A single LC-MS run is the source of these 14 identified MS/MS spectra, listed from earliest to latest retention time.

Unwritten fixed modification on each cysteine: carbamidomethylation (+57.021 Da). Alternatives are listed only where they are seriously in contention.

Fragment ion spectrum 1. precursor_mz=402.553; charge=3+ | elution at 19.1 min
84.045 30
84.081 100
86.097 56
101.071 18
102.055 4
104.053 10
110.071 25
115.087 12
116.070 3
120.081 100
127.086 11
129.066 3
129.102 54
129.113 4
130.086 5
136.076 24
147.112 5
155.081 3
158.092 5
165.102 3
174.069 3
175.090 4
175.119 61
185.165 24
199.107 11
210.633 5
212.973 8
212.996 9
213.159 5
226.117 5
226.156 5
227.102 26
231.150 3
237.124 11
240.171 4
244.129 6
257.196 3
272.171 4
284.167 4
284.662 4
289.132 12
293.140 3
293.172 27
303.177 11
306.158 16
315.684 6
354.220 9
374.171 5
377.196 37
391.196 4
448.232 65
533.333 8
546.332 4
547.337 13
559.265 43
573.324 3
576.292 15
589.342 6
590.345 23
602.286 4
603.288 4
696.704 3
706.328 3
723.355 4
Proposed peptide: KKPEFQAAMR, almost certain, 99%
Matched intensity: 64%
Order taken from the database: P3-E4
Peaks accounted for:
84.045 30 imm(E-H2O)
84.081 100 imm(K-NH3)
86.097 56 ?
101.071 18 imm(Q)
102.055 4 imm(E)
104.053 10 imm(M)
110.071 25 ?
115.087 12 ?
116.070 3 ?
120.081 100 imm(F)
127.086 11 ?
129.066 3 ?
129.102 54 b2^2+
129.113 4 imm(R)
130.086 5 ?
136.076 24 ?
147.112 5 ?
155.081 3 ?
158.092 5 y1-NH3
165.102 3 ?
174.069 3 ?
175.090 4 ?
175.119 61 y1
185.165 24 ?
199.107 11 PE-CO internal
210.633 5 ?
212.973 8 ?
212.996 9 ?
213.159 5 ?
226.117 5 ?
226.156 5 KP internal
227.102 26 PE internal
231.150 3 ?
237.124 11 ?
240.171 4 b2-NH3
244.129 6 ?
257.196 3 b2
272.171 4 ?
284.167 4 ?
284.662 4 ?
289.132 12 y2-NH3
293.140 3 ?
293.172 27 ?
303.177 11 ?
306.158 16 y2
315.684 6 b5^2+
354.220 9 ?
374.171 5 PEF internal
377.196 37 y3
391.196 4 ?
448.232 65 y4
533.333 8 ?
546.332 4 ?
547.337 13 ?
559.265 43 y5-NH3
573.324 3 ?
576.292 15 y5
589.342 6 ?
590.345 23 ?
602.286 4 ?
603.288 4 ?
696.704 3 ?
706.328 3 y6-NH3
723.355 4 y6

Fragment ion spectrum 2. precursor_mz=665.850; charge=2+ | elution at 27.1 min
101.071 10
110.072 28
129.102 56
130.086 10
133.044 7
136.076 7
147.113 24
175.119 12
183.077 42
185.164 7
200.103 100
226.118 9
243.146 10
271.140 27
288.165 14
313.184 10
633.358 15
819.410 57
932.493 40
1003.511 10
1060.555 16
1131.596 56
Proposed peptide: AQAQIADRLGCK, almost certain, 99%
Matched intensity: 83%
Order taken from the database: A1-Q2, A6-D7, R8-C11
Peaks accounted for:
101.071 10 imm(Q)
110.072 28 ?
129.102 56 y1-H2O
130.086 10 y1-NH3
133.044 7 imm(C(cam))
136.076 7 ?
147.113 24 y1
175.119 12 ?
183.077 42 b2-NH3
185.164 7 ?
200.103 100 b2
226.118 9 ?
243.146 10 a3
271.140 27 b3
288.165 14 ?
313.184 10 ?
633.358 15 y5
819.410 57 y7
932.493 40 y8
1003.511 10 ?
1060.555 16 y9
1131.596 56 y10

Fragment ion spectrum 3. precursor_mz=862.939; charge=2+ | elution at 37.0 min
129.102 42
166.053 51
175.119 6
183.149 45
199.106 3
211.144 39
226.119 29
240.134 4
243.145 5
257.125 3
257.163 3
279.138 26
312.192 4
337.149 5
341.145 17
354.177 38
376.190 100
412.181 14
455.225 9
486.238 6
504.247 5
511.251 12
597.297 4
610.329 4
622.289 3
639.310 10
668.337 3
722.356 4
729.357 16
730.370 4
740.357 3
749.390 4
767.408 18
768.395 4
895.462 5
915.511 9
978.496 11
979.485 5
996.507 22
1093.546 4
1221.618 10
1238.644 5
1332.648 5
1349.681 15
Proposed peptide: GAKPQDAVQTPQQPIM[+15.9949], almost certain, 99%
Matched intensity: 85%
Order taken from the database: G1-K3, P4-D6, P11-Q12
Peaks accounted for:
129.102 42 ?
166.053 51 y1
175.119 6 ?
183.149 45 PI-CO internal
199.106 3 TP internal
211.144 39 PI internal
226.119 29 PQ internal
240.134 4 b3-NH3
243.145 5 ?
257.125 3 QQ internal
257.163 3 b3
279.138 26 y2
312.192 4 y3-CH4SO
337.149 5 ?
341.145 17 PQD internal
354.177 38 PQQ internal
376.190 100 y3
412.181 14 PQDA internal
455.225 9 QTPQ internal
486.238 6 y4-H2O
504.247 5 y4
511.251 12 PQDAV internal
597.297 4 b6
610.329 4 ?
622.289 3 ?
639.310 10 PQDAVQ internal
668.337 3 b7
722.356 4 ?
729.357 16 y6
730.370 4 ?
740.357 3 ?
749.390 4 b8-H2O
767.408 18 b8
768.395 4 ?
895.462 5 b9
915.511 9 ?
978.496 11 b10-H2O
979.485 5 b10-NH3
996.507 22 b10
1093.546 4 ?
1221.618 10 b12
1238.644 5 ?
1332.648 5 b13-NH3
1349.681 15 b13

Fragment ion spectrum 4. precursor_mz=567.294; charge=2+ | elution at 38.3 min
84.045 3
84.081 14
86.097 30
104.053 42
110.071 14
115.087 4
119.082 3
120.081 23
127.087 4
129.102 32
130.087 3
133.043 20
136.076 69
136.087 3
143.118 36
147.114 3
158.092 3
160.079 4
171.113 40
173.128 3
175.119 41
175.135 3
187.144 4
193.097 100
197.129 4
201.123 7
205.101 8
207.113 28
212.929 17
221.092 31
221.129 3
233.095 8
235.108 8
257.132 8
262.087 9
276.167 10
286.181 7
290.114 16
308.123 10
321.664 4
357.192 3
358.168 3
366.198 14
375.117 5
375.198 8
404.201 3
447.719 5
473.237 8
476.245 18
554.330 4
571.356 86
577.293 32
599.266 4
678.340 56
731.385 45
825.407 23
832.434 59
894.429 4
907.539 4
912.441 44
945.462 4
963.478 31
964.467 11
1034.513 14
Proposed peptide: VAMTCPVVTR, almost certain, 99%
Matched intensity: 40%
Order taken from the database: P6-V8
Peaks accounted for:
84.045 3 ?
84.081 14 ?
86.097 30 ?
104.053 42 imm(M)
110.071 14 ?
115.087 4 ?
119.082 3 ?
120.081 23 ?
127.087 4 ?
129.102 32 ?
130.087 3 ?
133.043 20 imm(C(cam))
136.076 69 ?
136.087 3 ?
143.118 36 a2
147.114 3 ?
158.092 3 y1-NH3
160.079 4 ?
171.113 40 b2
173.128 3 ?
175.119 41 y1
175.135 3 ?
187.144 4 ?
193.097 100 ?
197.129 4 ?
201.123 7 ?
205.101 8 ?
207.113 28 ?
212.929 17 ?
221.092 31 ?
221.129 3 ?
233.095 8 ?
235.108 8 ?
257.132 8 ?
262.087 9 ?
276.167 10 y2
286.181 7 y5^2+
290.114 16 ?
308.123 10 ?
321.664 4 ?
357.192 3 y6-H2O^2+
358.168 3 ?
366.198 14 y6^2+
375.117 5 ?
375.198 8 ?
404.201 3 ?
447.719 5 ?
473.237 8 y8-H2O^2+
476.245 18 ?
554.330 4 y5-NH3
571.356 86 y5
577.293 32 ?
599.266 4 ?
678.340 56 ?
731.385 45 y6
825.407 23 ?
832.434 59 y7
894.429 4 ?
907.539 4 ?
912.441 44 ?
945.462 4 y8-H2O
963.478 31 y8
964.467 11 ?
1034.513 14 y9
Likely also present: GYSFTTTAER (2+, m/z 566.77): b2 221.09, b3 308.12, y3 375.20, y4 476.25, y5 577.29, y6 678.34, y7 825.41, y8 912.44

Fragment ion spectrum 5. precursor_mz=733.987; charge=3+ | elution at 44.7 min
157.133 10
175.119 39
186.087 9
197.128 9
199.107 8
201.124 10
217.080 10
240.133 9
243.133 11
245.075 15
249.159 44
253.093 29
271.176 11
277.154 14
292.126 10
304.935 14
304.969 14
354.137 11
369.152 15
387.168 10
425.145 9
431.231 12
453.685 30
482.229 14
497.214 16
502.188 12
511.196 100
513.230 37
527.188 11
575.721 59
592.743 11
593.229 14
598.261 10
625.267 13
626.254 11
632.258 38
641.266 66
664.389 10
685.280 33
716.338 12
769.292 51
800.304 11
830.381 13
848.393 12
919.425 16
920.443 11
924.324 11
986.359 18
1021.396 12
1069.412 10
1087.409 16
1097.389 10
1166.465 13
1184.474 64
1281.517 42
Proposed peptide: LYQGAGGSGGAPPTGEDGDHDEL, highly likely, 90%
Matched intensity: 50%
Order taken from the database: L1-Y2, Q3-G10, G15-E16, G18-D19, H20-L23
Peaks accounted for:
157.133 10 ?
175.119 39 ?
186.087 9 QG internal
197.128 9 ?
199.107 8 PT internal
201.124 10 ?
217.080 10 ED-CO internal
240.133 9 ?
243.133 11 y2-H2O
245.075 15 ED internal
249.159 44 a2
253.093 29 DH internal
271.176 11 ?
277.154 14 b2
292.126 10 YQ internal
304.935 14 ?
304.969 14 ?
354.137 11 ?
369.152 15 ?
387.168 10 ?
425.145 9 ?
431.231 12 ?
453.685 30 ?
482.229 14 ?
497.214 16 ?
502.188 12 ?
511.196 100 ?
513.230 37 y4
527.188 11 ?
575.721 59 ?
592.743 11 y11^2+
593.229 14 ?
598.261 10 ?
625.267 13 ?
626.254 11 ?
632.258 38 y12-H2O^2+
641.266 66 y12^2+
664.389 10 ?
685.280 33 y6
716.338 12 b8-H2O
769.292 51 ?
800.304 11 y7
830.381 13 b10-H2O
848.393 12 b10
919.425 16 b11
920.443 11 ?
924.324 11 ?
986.359 18 y9
1021.396 12 ?
1069.412 10 y10-H2O
1087.409 16 y10
1097.389 10 ?
1166.465 13 y11-H2O
1184.474 64 y11
1281.517 42 y12

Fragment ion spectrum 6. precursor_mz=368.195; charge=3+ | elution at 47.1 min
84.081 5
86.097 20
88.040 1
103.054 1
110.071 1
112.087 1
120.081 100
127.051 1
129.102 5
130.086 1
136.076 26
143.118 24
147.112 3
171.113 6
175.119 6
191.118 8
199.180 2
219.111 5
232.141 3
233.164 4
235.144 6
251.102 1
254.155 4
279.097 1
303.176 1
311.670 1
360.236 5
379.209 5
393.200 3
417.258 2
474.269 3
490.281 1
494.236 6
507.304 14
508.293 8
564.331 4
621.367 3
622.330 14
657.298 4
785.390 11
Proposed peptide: FAVYDFGRK, almost certain, 99%
Matched intensity: 74%
Order taken from the database: F1-A2, G7-R8
Peaks accounted for:
84.081 5 imm(K-NH3)
86.097 20 ?
88.040 1 imm(D)
103.054 1 ?
110.071 1 ?
112.087 1 imm(R-NH3)
120.081 100 imm(F)
127.051 1 ?
129.102 5 y1-H2O
130.086 1 y1-NH3
136.076 26 imm(Y)
143.118 24 AV-CO internal
147.112 3 y1
171.113 6 AV internal
175.119 6 ?
191.118 8 a2
199.180 2 ?
219.111 5 b2
232.141 3 ?
233.164 4 ?
235.144 6 ?
251.102 1 YD-CO internal
254.155 4 y4^2+
279.097 1 YD internal
303.176 1 ?
311.670 1 y5^2+
360.236 5 y3
379.209 5 ?
393.200 3 y6^2+
417.258 2 ?
474.269 3 ?
490.281 1 y4-NH3
494.236 6 ?
507.304 14 y4
508.293 8 ?
564.331 4 ?
621.367 3 ?
622.330 14 y5
657.298 4 ?
785.390 11 y6

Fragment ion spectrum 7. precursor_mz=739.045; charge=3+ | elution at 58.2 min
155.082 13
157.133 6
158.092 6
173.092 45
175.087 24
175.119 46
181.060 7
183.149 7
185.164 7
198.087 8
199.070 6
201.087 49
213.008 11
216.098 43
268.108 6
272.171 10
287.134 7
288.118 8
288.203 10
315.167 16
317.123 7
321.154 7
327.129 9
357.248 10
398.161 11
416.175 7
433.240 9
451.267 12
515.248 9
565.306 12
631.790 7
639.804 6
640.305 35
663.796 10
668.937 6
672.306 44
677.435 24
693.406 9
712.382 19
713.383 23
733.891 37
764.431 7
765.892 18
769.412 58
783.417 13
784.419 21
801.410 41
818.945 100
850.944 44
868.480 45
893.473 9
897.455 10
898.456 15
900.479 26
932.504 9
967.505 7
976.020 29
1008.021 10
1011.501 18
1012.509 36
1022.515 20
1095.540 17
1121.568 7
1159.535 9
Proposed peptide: AESQVVAGTNYRM[+15.9949]DILLYR, almost certain, 99%
Matched intensity: 52%
Order taken from the database: A1-E2, G8-D14, L17-Y18
Peaks accounted for:
155.082 13 ?
157.133 6 ?
158.092 6 y1-NH3
173.092 45 a2
175.087 24 ?
175.119 46 y1
181.060 7 ?
183.149 7 ?
185.164 7 ?
198.087 8 ?
199.070 6 ?
201.087 49 b2
213.008 11 ?
216.098 43 ?
268.108 6 ?
272.171 10 ?
287.134 7 ?
288.118 8 b3
288.203 10 ?
315.167 16 SQV internal
317.123 7 ?
321.154 7 y2-NH3
327.129 9 ?
357.248 10 ?
398.161 11 ?
416.175 7 b4
433.240 9 ?
451.267 12 y3
515.248 9 b5
565.306 12 ?
631.790 7 ?
639.804 6 ?
640.305 35 ?
663.796 10 ?
668.937 6 ?
672.306 44 ?
677.435 24 y5
693.406 9 ?
712.382 19 ?
713.383 23 ?
733.891 37 y12-CH4SO^2+
764.431 7 ?
765.892 18 y12^2+
769.412 58 y13-CH4SO^2+
783.417 13 ?
784.419 21 ?
801.410 41 y13^2+
818.945 100 y14-CH4SO^2+
850.944 44 y14^2+
868.480 45 y15-CH4SO^2+
893.473 9 ?
897.455 10 ?
898.456 15 ?
900.479 26 y15^2+
932.504 9 ?
967.505 7 ?
976.020 29 y17-CH4SO^2+
1008.021 10 y17^2+
1011.501 18 ?
1012.509 36 ?
1022.515 20 ?
1095.540 17 ?
1121.568 7 ?
1159.535 9 ?
Likely also present: TAANVEEAFINTAK (2+, m/z 739.88): y4 433.24, y7 764.43, y8 893.47, y9 1022.52

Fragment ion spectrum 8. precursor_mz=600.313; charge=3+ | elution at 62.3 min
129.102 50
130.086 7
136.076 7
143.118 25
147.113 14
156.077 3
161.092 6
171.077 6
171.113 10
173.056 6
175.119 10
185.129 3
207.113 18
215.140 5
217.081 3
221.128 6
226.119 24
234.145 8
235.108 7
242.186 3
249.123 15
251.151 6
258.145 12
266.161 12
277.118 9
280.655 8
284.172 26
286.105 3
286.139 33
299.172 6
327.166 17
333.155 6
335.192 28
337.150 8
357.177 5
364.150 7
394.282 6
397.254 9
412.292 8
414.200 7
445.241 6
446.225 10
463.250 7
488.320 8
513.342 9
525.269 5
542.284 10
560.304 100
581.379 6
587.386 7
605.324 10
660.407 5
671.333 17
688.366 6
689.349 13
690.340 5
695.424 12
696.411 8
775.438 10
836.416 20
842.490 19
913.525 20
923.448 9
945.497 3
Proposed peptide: GLKLTFDTSFEPQTSK, almost certain, 99%
Matched intensity: 63%
Order taken from the database: G1-L2, K3-L4
Peaks accounted for:
129.102 50 y1-H2O
130.086 7 y1-NH3
136.076 7 ?
143.118 25 a2
147.113 14 y1
156.077 3 ?
161.092 6 ?
171.077 6 ?
171.113 10 b2
173.056 6 ?
175.119 10 ?
185.129 3 ?
207.113 18 SF-CO internal
215.140 5 LT internal
217.081 3 DT internal
221.128 6 TF-CO internal
226.119 24 PQ internal
234.145 8 y2
235.108 7 SF internal
242.186 3 LK internal
249.123 15 TF internal
251.151 6 ?
258.145 12 ?
266.161 12 ?
277.118 9 FE internal
280.655 8 y5^2+
284.172 26 ?
286.105 3 ?
286.139 33 ?
299.172 6 ?
327.166 17 PQT internal
333.155 6 ?
335.192 28 y3
337.150 8 ?
357.177 5 ?
364.150 7 TFD internal
394.282 6 b4-H2O
397.254 9 ?
412.292 8 b4
414.200 7 PQTS internal
445.241 6 y4-H2O
446.225 10 y4-NH3
463.250 7 y4
488.320 8 ?
513.342 9 b5
525.269 5 ?
542.284 10 ?
560.304 100 y5
581.379 6 ?
587.386 7 ?
605.324 10 ?
660.407 5 b6
671.333 17 y6-H2O
688.366 6 ?
689.349 13 y6
690.340 5 ?
695.424 12 ?
696.411 8 ?
775.438 10 b7
836.416 20 y7
842.490 19 ?
913.525 20 ?
923.448 9 y8
945.497 3 b9-H2O

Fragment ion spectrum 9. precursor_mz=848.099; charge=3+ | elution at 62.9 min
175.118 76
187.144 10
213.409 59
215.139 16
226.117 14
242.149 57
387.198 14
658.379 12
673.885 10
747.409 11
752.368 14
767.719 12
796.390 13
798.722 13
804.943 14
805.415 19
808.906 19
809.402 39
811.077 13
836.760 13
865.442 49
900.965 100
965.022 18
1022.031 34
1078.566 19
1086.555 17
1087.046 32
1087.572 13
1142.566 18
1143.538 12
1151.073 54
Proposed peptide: IQEENKAILTEITELCNRPDR, almost certain, 99%
Matched intensity: 68%
Order taken from the database: I1-Q2, T10-R18, P19-D20
Peaks accounted for:
175.118 76 y1
187.144 10 LT-CO internal
213.409 59 ?
215.139 16 LT internal
226.117 14 ?
242.149 57 b2
387.198 14 y3
658.379 12 ?
673.885 10 ?
747.409 11 ?
752.368 14 y12^2+
767.719 12 y19^3+
796.390 13 b7-NH3
798.722 13 ?
804.943 14 ?
805.415 19 ?
808.906 19 y13^2+
809.402 39 ?
811.077 13 ?
836.760 13 ?
865.442 49 y14^2+
900.965 100 y15^2+
965.022 18 y16^2+
1022.031 34 y17^2+
1078.566 19 b18^2+
1086.555 17 y18^2+
1087.046 32 ?
1087.572 13 ?
1142.566 18 y19-NH3^2+
1143.538 12 y9-NH3
1151.073 54 y19^2+

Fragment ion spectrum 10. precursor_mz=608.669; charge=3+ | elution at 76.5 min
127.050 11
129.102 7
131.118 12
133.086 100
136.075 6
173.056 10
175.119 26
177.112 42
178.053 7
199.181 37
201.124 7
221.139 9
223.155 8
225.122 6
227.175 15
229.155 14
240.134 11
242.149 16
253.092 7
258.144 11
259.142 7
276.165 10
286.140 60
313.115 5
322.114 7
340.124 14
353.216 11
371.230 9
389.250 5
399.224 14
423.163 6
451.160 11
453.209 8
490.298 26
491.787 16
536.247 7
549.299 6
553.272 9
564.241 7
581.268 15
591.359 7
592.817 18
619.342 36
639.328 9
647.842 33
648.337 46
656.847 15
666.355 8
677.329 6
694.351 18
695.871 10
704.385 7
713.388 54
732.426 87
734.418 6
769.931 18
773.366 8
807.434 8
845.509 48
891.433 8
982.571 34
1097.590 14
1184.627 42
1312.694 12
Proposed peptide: GDIILQSDHIIETLTR, almost certain, 99%
Matched intensity: 66%
Order taken from the database: G1-D2
Peaks accounted for:
127.050 11 ?
129.102 7 ?
131.118 12 ?
133.086 100 ?
136.075 6 ?
173.056 10 b2
175.119 26 y1
177.112 42 ?
178.053 7 ?
199.181 37 II-CO internal
201.124 7 ?
221.139 9 ?
223.155 8 ?
225.122 6 ?
227.175 15 II internal
229.155 14 ?
240.134 11 ?
242.149 16 LQ internal
253.092 7 DH internal
258.144 11 a3
259.142 7 y2-NH3
276.165 10 y2
286.140 60 b3
313.115 5 ?
322.114 7 SDH-H2O internal
340.124 14 SDH internal
353.216 11 ?
371.230 9 a4
389.250 5 y3
399.224 14 b4
423.163 6 ?
451.160 11 ?
453.209 8 SDHI internal
490.298 26 y4
491.787 16 y8^2+
536.247 7 ?
549.299 6 y9^2+
553.272 9 ?
564.241 7 ?
581.268 15 ?
591.359 7 ?
592.817 18 y10^2+
619.342 36 y5
639.328 9 ?
647.842 33 y11-H2O^2+
648.337 46 y11-NH3^2+
656.847 15 y11^2+
666.355 8 ?
677.329 6 ?
694.351 18 ?
695.871 10 ?
704.385 7 y12-H2O^2+
713.388 54 y12^2+
732.426 87 y6
734.418 6 ?
769.931 18 y13^2+
773.366 8 ?
807.434 8 ?
845.509 48 y7
891.433 8 ?
982.571 34 y8
1097.590 14 y9
1184.627 42 y10
1312.694 12 y11

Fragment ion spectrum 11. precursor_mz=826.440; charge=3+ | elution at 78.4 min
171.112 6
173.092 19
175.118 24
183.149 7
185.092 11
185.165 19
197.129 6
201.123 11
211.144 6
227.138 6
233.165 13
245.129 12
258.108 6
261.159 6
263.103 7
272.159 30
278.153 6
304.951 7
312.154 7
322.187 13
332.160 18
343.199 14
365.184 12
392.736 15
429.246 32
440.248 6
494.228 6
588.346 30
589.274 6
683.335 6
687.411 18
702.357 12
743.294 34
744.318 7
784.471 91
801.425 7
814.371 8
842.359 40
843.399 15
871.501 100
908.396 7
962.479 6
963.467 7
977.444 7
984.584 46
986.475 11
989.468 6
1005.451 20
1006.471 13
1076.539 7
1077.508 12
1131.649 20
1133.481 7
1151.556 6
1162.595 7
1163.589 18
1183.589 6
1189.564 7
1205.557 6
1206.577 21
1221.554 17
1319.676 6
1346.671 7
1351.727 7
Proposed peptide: TAVAPTIQNETGYFISPVSAAALR, almost certain, 99%
Matched intensity: 50%
Order taken from the database: T1-A2, T6-T11, S19-L23
Peaks accounted for:
171.112 6 AV internal
173.092 19 b2
175.118 24 y1
183.149 7 ?
185.092 11 SP internal
185.165 19 ?
197.129 6 PV internal
201.123 11 IS internal
211.144 6 ?
227.138 6 ?
233.165 13 FI-CO internal
245.129 12 ?
258.108 6 ?
261.159 6 FI internal
263.103 7 ?
272.159 30 b3
278.153 6 ?
304.951 7 ?
312.154 7 ?
322.187 13 ?
332.160 18 ?
343.199 14 b4
365.184 12 ?
392.736 15 y8^2+
429.246 32 ?
440.248 6 b5
494.228 6 ?
588.346 30 y6
589.274 6 ?
683.335 6 PTIQNE internal
687.411 18 y7
702.357 12 ?
743.294 34 ?
744.318 7 ?
784.471 91 y8
801.425 7 ?
814.371 8 ?
842.359 40 ?
843.399 15 ?
871.501 100 y9
908.396 7 ?
962.479 6 ?
963.467 7 ?
977.444 7 ?
984.584 46 y10
986.475 11 ?
989.468 6 ?
1005.451 20 ?
1006.471 13 ?
1076.539 7 ?
1077.508 12 ?
1131.649 20 y11
1133.481 7 ?
1151.556 6 ?
1162.595 7 ?
1163.589 18 ?
1183.589 6 b12
1189.564 7 ?
1205.557 6 ?
1206.577 21 ?
1221.554 17 ?
1319.676 6 ?
1346.671 7 b13
1351.727 7 y13

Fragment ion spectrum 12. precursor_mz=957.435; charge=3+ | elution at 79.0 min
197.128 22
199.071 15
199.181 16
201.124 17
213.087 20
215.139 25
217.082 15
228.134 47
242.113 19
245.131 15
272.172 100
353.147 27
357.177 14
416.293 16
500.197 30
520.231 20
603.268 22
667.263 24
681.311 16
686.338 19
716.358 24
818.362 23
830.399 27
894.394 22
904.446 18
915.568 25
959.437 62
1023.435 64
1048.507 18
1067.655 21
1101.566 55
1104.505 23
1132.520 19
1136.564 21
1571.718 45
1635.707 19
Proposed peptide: LLTEMQGADYIPGSEEIENLM[+15.9949]NACR, highly likely, 90%
Matched intensity: 46%
Order taken from the database: L1-Q6, G7-D9, Y10-I11, P12-I17, N19-L20, N22-R25
Peaks accounted for:
197.128 22 ?
199.071 15 ?
199.181 16 a2
201.124 17 ?
213.087 20 ?
215.139 25 ?
217.082 15 ?
228.134 47 ?
242.113 19 PGS internal
245.131 15 ?
272.172 100 ?
353.147 27 ?
357.177 14 IEN internal
416.293 16 ?
500.197 30 PGSEE internal
520.231 20 y4
603.268 22 y5-CH4SO
667.263 24 y5
681.311 16 ?
686.338 19 ?
716.358 24 b6
818.362 23 y14^2+
830.399 27 y7-CH4SO
894.394 22 y7
904.446 18 ?
915.568 25 ?
959.437 62 b9
1023.435 64 y8
1048.507 18 ?
1067.655 21 ?
1101.566 55 ?
1104.505 23 b10-H2O
1132.520 19 ?
1136.564 21 ?
1571.718 45 y14-CH4SO
1635.707 19 y14

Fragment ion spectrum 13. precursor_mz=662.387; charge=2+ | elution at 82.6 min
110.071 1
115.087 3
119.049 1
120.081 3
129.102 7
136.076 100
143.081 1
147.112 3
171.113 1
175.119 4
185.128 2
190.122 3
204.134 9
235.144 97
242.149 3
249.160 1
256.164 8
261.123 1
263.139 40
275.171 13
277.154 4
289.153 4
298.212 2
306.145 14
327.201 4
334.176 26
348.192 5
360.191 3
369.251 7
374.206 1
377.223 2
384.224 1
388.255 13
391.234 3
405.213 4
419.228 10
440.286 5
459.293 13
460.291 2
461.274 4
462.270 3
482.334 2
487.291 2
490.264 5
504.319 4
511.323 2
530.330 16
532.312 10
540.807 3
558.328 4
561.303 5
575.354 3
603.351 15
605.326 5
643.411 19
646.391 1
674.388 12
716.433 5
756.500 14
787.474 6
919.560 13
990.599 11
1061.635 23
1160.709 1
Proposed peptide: YVAAYLLAALAGK, almost certain, 99%
Matched intensity: 81%
Order taken from the database: none
Peaks accounted for:
110.071 1 ?
115.087 3 AA-CO internal
119.049 1 ?
120.081 3 ?
129.102 7 y1-H2O
136.076 100 imm(Y)
143.081 1 AA internal
147.112 3 y1
171.113 1 VA internal
175.119 4 ?
185.128 2 LA internal
190.122 3 ?
204.134 9 y2
235.144 97 a2
242.149 3 VAA internal
249.160 1 YL-CO internal
256.164 8 LAA internal
261.123 1 ?
263.139 40 b2
275.171 13 y3
277.154 4 YL internal
289.153 4 ?
298.212 2 LLA internal
306.145 14 AAY internal
327.201 4 AALA internal
334.176 26 b3
348.192 5 AYL internal
360.191 3 ?
369.251 7 LLAA internal
374.206 1 ?
377.223 2 ?
384.224 1 ?
388.255 13 y4
391.234 3 ?
405.213 4 b4
419.228 10 AAYL internal
440.286 5 ?
459.293 13 y5
460.291 2 ?
461.274 4 AYLL internal
462.270 3 ?
482.334 2 ?
487.291 2 y10-NH3^2+
490.264 5 ?
504.319 4 ?
511.323 2 ?
530.330 16 y6
532.312 10 ?
540.807 3 ?
558.328 4 ?
561.303 5 ?
575.354 3 ?
603.351 15 ?
605.326 5 ?
643.411 19 y7
646.391 1 ?
674.388 12 ?
716.433 5 ?
756.500 14 y8
787.474 6 ?
919.560 13 y9
990.599 11 y10
1061.635 23 y11
1160.709 1 y12

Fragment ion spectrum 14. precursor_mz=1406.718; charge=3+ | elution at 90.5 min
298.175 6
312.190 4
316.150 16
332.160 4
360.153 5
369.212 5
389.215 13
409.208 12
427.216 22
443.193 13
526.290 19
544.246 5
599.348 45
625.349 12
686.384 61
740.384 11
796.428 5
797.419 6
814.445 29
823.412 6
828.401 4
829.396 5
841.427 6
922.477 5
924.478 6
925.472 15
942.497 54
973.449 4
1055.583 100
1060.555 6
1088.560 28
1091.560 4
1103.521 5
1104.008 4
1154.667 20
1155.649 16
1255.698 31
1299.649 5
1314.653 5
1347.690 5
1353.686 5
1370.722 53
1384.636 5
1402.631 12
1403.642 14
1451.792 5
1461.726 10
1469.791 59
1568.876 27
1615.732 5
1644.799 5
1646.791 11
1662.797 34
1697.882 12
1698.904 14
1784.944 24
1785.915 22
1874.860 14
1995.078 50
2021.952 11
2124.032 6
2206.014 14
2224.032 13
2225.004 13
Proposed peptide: FLGPEIFFHPEFSNPDFTTPISEVVDTVIQQSPIDVR, highly likely, 90%
Matched intensity: 79%
Order taken from the database: F1-H9, P10-E11, S13-N14, P15-D16, P20-I21, P33-I34, D35-R37
Peaks accounted for:
298.175 6 PIS internal
312.190 4 TPI internal
316.150 16 SEV internal
332.160 4 ?
360.153 5 PDF internal
369.212 5 ?
389.215 13 y3
409.208 12 ?
427.216 22 PISE internal
443.193 13 ?
526.290 19 PISEV internal
544.246 5 ?
599.348 45 y5
625.349 12 ?
686.384 61 y6
740.384 11 ?
796.428 5 y7-H2O
797.419 6 y7-NH3
814.445 29 y7
823.412 6 ?
828.401 4 ?
829.396 5 ?
841.427 6 ?
922.477 5 ?
924.478 6 y8-H2O
925.472 15 y8-NH3
942.497 54 y8
973.449 4 ?
1055.583 100 y9
1060.555 6 ?
1088.560 28 b9
1091.560 4 ?
1103.521 5 b19-H2O^2+
1104.008 4 b19-NH3^2+
1154.667 20 y10
1155.649 16 ?
1255.698 31 y11
1299.649 5 ?
1314.653 5 b11
1347.690 5 ?
1353.686 5 y12-NH3
1370.722 53 y12
1384.636 5 ?
1402.631 12 ?
1403.642 14 ?
1451.792 5 y13-H2O
1461.726 10 b12
1469.791 59 y13
1568.876 27 y14
1615.732 5 ?
1644.799 5 b14-H2O
1646.791 11 ?
1662.797 34 b14
1697.882 12 y15
1698.904 14 ?
1784.944 24 y16
1785.915 22 ?
1874.860 14 b16
1995.078 50 y18
2021.952 11 b17
2124.032 6 ?
2206.014 14 b19-H2O
2224.032 13 b19
2225.004 13 ?

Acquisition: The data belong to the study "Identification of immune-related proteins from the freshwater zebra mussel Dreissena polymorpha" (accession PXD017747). Material from Dreissena polymorpha was analysed. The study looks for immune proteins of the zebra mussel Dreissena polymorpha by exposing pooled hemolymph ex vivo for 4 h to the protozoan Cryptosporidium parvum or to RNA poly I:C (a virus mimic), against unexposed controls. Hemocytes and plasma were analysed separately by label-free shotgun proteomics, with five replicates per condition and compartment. The peptides result from digestion with trypsin. Data acquired on Q Exactive HF.